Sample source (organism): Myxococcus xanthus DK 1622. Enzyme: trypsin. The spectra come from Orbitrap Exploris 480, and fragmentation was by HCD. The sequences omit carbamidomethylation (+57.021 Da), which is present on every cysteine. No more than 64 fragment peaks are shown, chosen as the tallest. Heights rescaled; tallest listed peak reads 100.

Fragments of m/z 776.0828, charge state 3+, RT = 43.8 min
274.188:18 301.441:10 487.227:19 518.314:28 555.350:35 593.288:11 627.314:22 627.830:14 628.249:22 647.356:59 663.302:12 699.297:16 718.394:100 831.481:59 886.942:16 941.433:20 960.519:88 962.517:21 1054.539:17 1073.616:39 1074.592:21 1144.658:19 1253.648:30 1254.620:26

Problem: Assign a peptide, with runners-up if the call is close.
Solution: LLLSQPDTGEQALEIAEMLVR
Probability correct: 0.99

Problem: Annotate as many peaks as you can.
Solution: {"274.188": "y(2)", "518.314": "y(4)", "647.356": "y(5)", "718.394": "y(6)", "831.481": "y(7)", "960.519": "y(8)", "1073.616": "y(9)", "1144.658": "y(10)", "555.350": "b(5)", "1054.539": "b(10)", "1253.648": "b(12)"}

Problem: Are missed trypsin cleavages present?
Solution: It has none.